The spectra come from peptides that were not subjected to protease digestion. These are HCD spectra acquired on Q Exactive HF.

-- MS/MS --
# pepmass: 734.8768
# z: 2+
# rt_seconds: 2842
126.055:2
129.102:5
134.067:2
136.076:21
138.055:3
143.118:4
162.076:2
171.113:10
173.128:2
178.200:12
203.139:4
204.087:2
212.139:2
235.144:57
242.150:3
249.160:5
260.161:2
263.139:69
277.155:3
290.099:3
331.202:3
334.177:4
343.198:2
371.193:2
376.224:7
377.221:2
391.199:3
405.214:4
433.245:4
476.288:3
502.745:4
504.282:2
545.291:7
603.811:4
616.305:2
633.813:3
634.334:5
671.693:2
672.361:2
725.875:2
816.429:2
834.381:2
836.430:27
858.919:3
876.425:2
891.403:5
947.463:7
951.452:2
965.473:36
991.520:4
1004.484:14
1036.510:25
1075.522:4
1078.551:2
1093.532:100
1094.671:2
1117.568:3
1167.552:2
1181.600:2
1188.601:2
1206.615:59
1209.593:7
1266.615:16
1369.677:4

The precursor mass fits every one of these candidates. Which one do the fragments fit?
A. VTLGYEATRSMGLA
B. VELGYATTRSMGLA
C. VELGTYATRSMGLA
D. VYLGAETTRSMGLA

Which one? D, VYLGAETTRSMGLA. The b and y ions that match come to 10 for A, 11 for B, 10 for C and 20 for D.

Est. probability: 99%
Annotation: y2 203.14; y3 260.16; y4 391.20; y6 634.33; y8 836.43; y9 965.47; y10 1036.51; y11 1093.53; y12 1206.62; y12 2+ 603.81; y13 1369.68; b2 263.14; b3 376.22; b4 433.25; b5 504.28; b9 991.52; b10 1078.55; b11 1209.59; b12 1266.62; b12 2+ 633.81; y3-H2O 242.15; y9-H2O 947.46; y11-H2O 1075.52; y12-H2O 1188.60; a2 235.14; a5 476.29; a11 1181.60; precursor-H2O 2+ 725.88; int. LG-CO 143.12; int. LG 171.11; int. YL-CO 249.16; int. YL 277.16; int. YLG 334.18; int. LGAE 371.19; int. YLGA 405.21; imm Y 136.08